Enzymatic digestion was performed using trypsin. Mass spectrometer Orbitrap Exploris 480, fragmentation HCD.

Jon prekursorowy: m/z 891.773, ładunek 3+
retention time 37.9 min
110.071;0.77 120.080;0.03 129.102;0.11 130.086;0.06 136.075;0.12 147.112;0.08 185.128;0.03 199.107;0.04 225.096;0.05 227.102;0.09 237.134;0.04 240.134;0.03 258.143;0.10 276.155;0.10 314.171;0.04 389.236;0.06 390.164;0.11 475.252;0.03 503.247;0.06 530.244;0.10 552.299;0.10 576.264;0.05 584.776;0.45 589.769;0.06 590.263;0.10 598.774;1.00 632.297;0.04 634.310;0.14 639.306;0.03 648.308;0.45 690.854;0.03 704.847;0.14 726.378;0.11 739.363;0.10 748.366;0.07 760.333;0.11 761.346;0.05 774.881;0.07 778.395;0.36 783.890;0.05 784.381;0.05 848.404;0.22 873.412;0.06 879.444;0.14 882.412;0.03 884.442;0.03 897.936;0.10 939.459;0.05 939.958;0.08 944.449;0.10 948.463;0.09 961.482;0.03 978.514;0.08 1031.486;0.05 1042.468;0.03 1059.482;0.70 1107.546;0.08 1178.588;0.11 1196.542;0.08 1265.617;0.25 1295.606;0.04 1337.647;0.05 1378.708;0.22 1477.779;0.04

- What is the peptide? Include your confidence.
  NPYRNDIADHVISAEVTPEYIEK (confidence 99%)

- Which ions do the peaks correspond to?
  110.071 = imm. H, 129.102 = y1-H2O, 130.086 = y1-NH3, 136.075 = imm. Y, 147.112 = y1, 185.128 = internal-IA, 199.107 = internal-TP, 227.102 = internal-PE, 237.134 = internal-HV, 258.143 = y2-H2O, 276.155 = y2, 389.236 = y3, 390.164 = internal-PEY, 503.247 = internal-PEYI, 530.244 = b9^2, 552.299 = y4, 589.769 = b10-H2O^2, 590.263 = b10-NH3^2, 598.774 = b10^2, 639.306 = b11-H2O^2, 648.308 = b11^2, 704.847 = b12^2, 739.363 = b13-H2O^2, 748.366 = b13^2, 760.333 = b6, 774.881 = b14-H2O^2, 778.395 = y6, 783.890 = b14^2, 848.404 = b15^2, 873.412 = b7, 879.444 = y7, 897.936 = b16^2, 939.459 = b17-H2O^2, 939.958 = b17-NH3^2, 944.449 = b8, 948.463 = b17^2, 961.482 = y8-NH3, 978.514 = y8, 1031.486 = a9, 1059.482 = b9, 1107.546 = y9, 1178.588 = y10, 1196.542 = b10, 1265.617 = y11, 1295.606 = b11, 1378.708 = y12, 1477.779 = y13